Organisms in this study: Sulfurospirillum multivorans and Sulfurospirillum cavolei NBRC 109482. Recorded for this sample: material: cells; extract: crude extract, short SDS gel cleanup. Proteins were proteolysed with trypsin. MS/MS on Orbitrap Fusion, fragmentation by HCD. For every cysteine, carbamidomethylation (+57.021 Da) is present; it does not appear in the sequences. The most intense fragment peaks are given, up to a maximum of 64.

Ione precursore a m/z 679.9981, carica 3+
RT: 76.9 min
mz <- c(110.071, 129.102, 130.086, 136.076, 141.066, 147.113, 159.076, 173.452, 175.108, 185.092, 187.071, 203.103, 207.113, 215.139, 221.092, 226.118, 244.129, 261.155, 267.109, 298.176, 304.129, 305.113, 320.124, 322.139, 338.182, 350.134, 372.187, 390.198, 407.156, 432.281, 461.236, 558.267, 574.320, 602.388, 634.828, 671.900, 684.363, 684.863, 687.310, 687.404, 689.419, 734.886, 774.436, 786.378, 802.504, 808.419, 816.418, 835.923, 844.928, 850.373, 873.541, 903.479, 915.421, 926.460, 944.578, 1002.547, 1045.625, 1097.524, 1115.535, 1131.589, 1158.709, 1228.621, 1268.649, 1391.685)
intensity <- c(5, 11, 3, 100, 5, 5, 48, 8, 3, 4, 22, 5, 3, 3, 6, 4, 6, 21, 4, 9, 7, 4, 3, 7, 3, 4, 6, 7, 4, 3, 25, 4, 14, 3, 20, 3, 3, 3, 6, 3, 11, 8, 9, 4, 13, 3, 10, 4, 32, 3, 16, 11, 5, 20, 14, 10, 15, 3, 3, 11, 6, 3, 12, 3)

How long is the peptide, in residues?
It contains 18 residues.

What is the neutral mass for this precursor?
Mass (neutral) 2036.972 Da, computed as (m/z − 1.00728) × 3.

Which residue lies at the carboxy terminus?
K = lysine.

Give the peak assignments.
y1 147.113; y2 261.155; y3 390.198; y4 461.236; y5 574.320; y6 687.404; y7 774.436; y8 903.479; y9 1002.547; y10 1131.589; y11 1268.649; y11++ 634.828; y12++ 684.363; y13++ 734.886; y14++ 816.418; y15++ 844.928; y16++ 926.460; b2 187.071; b3 350.134; b4 407.156; y1-H2O 129.102; y1-NH3 130.086; y2-NH3 244.129; y3-H2O 372.187; y15-H2O++ 835.923; a2 159.076; a3 322.139; int. YG 221.092; int. HE 267.109; int. TVH 338.182; immonium H 110.071; immonium Y 136.076; y12++ iso1 684.863

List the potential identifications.
DAYGYTVHEVESLIAENK, 99%
Likely also present: TTLTAAISAVLATK, charge 2, m/z 680.91; its peaks: b2 203.103; y4 432.281; y6 602.388; y7 689.419; y8 802.504; y9 873.541; y10 944.578; y11 1045.625; y12 1158.709